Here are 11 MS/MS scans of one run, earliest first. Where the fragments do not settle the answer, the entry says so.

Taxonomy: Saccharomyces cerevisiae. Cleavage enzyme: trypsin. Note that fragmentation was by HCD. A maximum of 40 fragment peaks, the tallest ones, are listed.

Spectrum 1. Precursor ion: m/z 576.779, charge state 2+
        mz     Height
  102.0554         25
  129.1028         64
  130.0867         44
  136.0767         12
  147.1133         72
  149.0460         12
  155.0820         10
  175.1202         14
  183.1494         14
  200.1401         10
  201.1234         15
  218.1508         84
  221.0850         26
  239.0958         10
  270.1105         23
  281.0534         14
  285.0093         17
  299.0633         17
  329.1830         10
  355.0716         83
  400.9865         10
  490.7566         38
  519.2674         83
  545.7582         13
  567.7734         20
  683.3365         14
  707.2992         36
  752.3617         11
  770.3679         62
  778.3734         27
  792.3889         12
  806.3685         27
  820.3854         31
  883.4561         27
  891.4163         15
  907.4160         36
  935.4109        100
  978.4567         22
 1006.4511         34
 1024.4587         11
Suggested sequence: no peptide assigned

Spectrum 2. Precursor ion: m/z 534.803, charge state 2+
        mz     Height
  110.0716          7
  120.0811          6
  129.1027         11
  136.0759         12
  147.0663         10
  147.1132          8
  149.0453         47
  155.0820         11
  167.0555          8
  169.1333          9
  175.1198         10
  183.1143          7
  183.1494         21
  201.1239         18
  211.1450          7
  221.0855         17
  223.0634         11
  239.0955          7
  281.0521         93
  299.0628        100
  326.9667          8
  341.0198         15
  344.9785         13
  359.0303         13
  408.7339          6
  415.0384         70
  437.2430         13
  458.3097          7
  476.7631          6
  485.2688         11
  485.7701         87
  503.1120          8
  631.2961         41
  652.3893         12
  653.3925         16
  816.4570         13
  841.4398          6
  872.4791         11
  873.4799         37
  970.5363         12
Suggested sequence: VPGYGHAVLR
ID confidence: very likely, 85%
Not ruled out: none of these (long shot, 15%)
Mods: none; Elemental formula: C49H77N15O12; Termini: one end was not made by the enzyme; Order taken from the database: G3-Y4, G5-H6, A7-L9
Marked peaks: 110.0716: H immonium; 136.0759: Y immonium; 169.1333: a2; 175.1198: y1; 458.3097: y4; 485.2688: y9(2+); 652.3893: y6; 872.4791: y8

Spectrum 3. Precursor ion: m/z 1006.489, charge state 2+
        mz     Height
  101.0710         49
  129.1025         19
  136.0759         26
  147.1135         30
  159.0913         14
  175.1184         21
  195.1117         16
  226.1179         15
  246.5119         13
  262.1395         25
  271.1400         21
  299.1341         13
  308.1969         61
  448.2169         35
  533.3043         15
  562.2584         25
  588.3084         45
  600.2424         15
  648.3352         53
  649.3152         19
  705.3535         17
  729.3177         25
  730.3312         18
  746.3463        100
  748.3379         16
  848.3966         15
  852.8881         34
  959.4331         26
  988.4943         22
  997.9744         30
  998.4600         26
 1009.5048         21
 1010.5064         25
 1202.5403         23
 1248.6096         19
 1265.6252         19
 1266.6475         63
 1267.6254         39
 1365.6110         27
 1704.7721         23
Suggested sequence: PPLPQNYAQQQ(+0.98)PSNWDK
ID confidence: toss-up, 40%
Not ruled out: PPLPQNYAQQ(+0.98)QPSNWDK (long shot, 25%); PPLPQNYAQ(+0.98)QQPSNWDK (long shot, 20%); PPLPQN(+0.98)YAQQQPSNWDK (long shot, 10%)
The doubt is over which residue is modified.
Marked peaks under the best match: 101.0710: Q immonium; 129.1025: y1-H2O; 136.0759: Y immonium; 147.1135: y1; 159.0913: W immonium; 195.1117: b2; 226.1179: internal PQ; 262.1395: y2; 299.1341: internal PSN; 308.1969: b3; 448.2169: y3; 533.3043: b5; 562.2584: y4; 600.2424: internal PSNWD; 729.3177: y6-NH3; 746.3463: y6; 852.8881: y14(2+); 997.9744: prec-NH3(2+); 1009.5048: b9; 1010.5064: b9 13C; 1202.5403: y10; 1248.6096: b11-H2O; 1365.6110: y11; 1704.7721: y14

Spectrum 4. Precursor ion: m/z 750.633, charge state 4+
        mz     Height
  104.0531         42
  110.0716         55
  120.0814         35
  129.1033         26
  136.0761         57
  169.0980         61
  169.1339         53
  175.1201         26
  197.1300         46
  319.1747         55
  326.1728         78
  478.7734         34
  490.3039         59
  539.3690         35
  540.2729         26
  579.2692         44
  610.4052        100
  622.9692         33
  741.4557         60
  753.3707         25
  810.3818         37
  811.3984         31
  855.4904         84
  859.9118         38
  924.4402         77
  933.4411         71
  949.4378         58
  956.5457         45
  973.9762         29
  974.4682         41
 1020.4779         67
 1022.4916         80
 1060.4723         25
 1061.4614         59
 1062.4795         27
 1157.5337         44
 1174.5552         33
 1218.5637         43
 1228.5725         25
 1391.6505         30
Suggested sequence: RLGVIAMNTPVEVDIYAHANSTNVN(+0.98)GSR
ID confidence: very likely, 90%
Not ruled out: none close
Mods: deamidation on N25; Elemental formula: C127H207N39O43S; Order taken from the database: R1-I5, D14-I15, N20-N25, G26-S27
Marked peaks: 104.0531: M immonium; 110.0716: H immonium; 136.0761: Y immonium; 169.1339: internal PV-CO; 175.1201: y1; 197.1300: internal PV; 319.1747: y3; 326.1728: internal PVE; 478.7734: b9(2+); 539.3690: b5; 540.2729: internal PVEVD; 579.2692: y11(2+); 610.4052: b6; 741.4557: b7; 810.3818: y15(2+); 855.4904: b8; 859.9118: y16(2+); 924.4402: y17(2+); 949.4378: y9; 956.5457: b9; 973.9762: y18(2+); 1020.4779: y10; 1022.4916: y19(2+); 1157.5337: y11; 1228.5725: y12; 1391.6505: y13

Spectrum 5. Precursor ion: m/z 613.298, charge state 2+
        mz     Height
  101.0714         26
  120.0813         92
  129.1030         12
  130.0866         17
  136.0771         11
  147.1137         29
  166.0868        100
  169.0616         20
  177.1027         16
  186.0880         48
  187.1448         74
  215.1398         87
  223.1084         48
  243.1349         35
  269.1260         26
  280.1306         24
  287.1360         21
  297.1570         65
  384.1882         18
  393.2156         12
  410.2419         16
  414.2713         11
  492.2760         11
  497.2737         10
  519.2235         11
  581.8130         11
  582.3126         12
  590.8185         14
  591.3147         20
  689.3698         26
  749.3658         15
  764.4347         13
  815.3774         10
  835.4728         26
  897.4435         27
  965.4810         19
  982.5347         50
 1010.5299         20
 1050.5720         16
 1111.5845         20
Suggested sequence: GQTYSPAQIGGF
ID confidence: near certain, 99%
Not ruled out: none close
Mods: none; Elemental formula: C55H80N14O18; Termini: one end was not made by the enzyme; Order taken from the database: G1-Q2, Y4-S5, P6-Q8
Marked peaks: 101.0714: Q immonium; 120.0813: F immonium; 136.0771: Y immonium; 166.0868: y1; 169.0616: b2-NH3; 186.0880: b2; 223.1084: y2; 269.1260: b3-H2O; 280.1306: y3; 287.1360: b3; 297.1570: internal PAQ; 384.1882: internal SPAQ; 393.2156: y4; 410.2419: internal PAQI; 519.2235: b5-H2O; 689.3698: y7; 815.3774: b8-H2O

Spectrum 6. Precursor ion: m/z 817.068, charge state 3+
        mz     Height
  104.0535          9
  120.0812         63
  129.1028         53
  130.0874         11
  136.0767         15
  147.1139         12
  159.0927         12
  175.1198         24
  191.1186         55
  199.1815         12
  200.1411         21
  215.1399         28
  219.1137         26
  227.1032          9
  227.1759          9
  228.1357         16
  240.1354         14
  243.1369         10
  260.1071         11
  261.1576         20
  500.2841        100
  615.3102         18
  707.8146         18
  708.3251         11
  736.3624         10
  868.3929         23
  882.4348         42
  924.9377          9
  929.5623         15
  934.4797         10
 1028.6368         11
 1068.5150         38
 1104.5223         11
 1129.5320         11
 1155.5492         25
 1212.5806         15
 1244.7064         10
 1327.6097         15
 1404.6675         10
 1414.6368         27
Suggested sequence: IEKETLPESTSLDSFNDFLNK with a sodium ion in place of a proton (+21.982 Da); the site is not settled
ID confidence: toss-up, 40%
Not ruled out: none of these (toss-up, 60%)
Marked peaks: 120.0812: F immonium; 129.1028: y1-H2O; 130.0874: y1-NH3; 147.1139: y1; 215.1399: a2; 243.1369: b2; 261.1576: y2; 736.3624: y19(3+); 868.3929: y15(2+); 924.9377: y16(2+); 1212.5806: y10

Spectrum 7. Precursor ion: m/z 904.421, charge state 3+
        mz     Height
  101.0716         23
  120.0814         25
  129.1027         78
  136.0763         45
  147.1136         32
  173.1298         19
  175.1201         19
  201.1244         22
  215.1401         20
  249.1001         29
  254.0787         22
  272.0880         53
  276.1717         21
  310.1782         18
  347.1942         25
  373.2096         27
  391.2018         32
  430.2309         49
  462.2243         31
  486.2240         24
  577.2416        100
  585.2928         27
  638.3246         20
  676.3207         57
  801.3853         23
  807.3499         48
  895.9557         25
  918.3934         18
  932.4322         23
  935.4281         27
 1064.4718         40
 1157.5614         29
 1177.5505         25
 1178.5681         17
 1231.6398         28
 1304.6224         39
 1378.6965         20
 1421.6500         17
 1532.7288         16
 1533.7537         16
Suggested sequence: DSSITVAGSSGLSENEIEQMVN(+0.98)DAEK
ID confidence: very likely, 90%
Not ruled out: none close
Mods: deamidation on N22; Elemental formula: C109H179N29O49S; Order taken from the database: D1-E16, A24-E25
Marked peaks: 101.0716: Q immonium; 129.1027: y1-H2O; 147.1136: y1; 173.1298: internal SI-CO; 201.1244: internal SI; 215.1401: internal IT; 272.0880: b3-H2O; 347.1942: y3; 462.2243: y4; 486.2240: b5-H2O; 577.2416: y5; 585.2928: b6-H2O; 676.3207: y6; 807.3499: y7; 918.3934: y8-NH3; 935.4281: y8; 1064.4718: y9; 1177.5505: y10

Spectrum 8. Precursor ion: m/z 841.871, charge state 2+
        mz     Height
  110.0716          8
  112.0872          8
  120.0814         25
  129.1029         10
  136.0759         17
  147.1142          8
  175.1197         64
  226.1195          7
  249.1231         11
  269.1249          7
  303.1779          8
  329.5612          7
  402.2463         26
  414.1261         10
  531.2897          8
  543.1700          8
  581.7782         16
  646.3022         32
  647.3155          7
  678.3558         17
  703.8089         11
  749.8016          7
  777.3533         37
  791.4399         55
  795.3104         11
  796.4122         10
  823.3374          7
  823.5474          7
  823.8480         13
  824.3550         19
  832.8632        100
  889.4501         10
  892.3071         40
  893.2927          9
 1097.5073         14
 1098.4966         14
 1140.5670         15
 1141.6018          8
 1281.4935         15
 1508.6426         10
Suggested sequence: no peptide assigned

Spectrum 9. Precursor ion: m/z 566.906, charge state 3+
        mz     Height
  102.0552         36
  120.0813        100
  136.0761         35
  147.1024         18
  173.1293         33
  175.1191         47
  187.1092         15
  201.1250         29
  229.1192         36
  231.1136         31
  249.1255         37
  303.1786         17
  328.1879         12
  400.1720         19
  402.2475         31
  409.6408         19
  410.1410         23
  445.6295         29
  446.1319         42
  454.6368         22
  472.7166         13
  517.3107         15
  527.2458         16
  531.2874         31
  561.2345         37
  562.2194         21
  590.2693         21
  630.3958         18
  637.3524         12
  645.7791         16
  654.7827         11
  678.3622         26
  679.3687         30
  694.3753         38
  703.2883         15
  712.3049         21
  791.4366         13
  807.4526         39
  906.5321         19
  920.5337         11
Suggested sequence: EFDEAYDLFEVQR with a calcium ion in place of two protons (+37.947 Da) (unlocalised)
ID confidence: very likely, 90%
Not ruled out: none close
Marked peaks: 102.0552: a1; 120.0813: F immonium; 136.0761: Y immonium; 175.1191: y1; 201.1250: internal EV-CO; 229.1192: internal EV; 249.1255: a2; 303.1786: y2; 402.2475: y3; 472.7166: y7(2+); 531.2874: y4; 561.2345: prec-NH3(3+); 645.7791: y10-NH3(2+); 678.3622: y5; 703.2883: y11-NH3(2+); 791.4366: y6

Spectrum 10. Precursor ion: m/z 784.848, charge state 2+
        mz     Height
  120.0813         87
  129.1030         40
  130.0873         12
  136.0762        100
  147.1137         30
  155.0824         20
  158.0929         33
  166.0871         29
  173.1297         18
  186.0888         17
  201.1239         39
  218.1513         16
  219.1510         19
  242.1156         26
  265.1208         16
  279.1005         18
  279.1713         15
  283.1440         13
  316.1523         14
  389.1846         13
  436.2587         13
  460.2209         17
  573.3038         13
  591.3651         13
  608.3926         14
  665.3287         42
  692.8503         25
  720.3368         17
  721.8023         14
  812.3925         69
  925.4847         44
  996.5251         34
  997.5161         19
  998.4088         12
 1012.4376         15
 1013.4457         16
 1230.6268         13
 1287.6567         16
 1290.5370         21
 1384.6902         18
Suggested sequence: YEKEFDEAYDLF
ID confidence: toss-up, 45%
Not ruled out: none of these (toss-up, 55%)
Marked peaks: 120.0813: F immonium; 136.0762: Y immonium; 166.0871: y1; 265.1208: a2; 279.1713: y2; 1012.4376: b8; 1013.4457: b8 13C; 1290.5370: b10

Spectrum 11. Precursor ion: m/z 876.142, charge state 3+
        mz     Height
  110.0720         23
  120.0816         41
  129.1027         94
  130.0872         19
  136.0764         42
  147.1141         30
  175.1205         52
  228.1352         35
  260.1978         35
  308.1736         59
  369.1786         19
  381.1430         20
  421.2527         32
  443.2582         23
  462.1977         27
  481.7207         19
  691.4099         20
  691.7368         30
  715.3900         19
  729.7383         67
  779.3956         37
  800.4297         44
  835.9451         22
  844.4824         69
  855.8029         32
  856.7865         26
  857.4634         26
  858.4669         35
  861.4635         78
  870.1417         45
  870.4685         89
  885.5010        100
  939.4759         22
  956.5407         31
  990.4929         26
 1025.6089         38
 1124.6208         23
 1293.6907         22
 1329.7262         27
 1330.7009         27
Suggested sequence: INPDDRIDILGLAELAPGKPVTMR with a sodium ion in place of a proton (+21.982 Da) (unlocalised)
ID confidence: toss-up, 40%
Not ruled out: none of these (toss-up, 60%)
Marked peaks: 175.1205: y1; 228.1352: b2; 443.2582: y8(2+); 462.1977: b4; 779.3956: b14(2+); 800.4297: y22(3+); 835.9451: b15(2+); 870.1417: prec-H2O(3+); 870.4685: prec-NH3(3+); 885.5010: y8; 956.5407: y9; 1025.6089: y19(2+)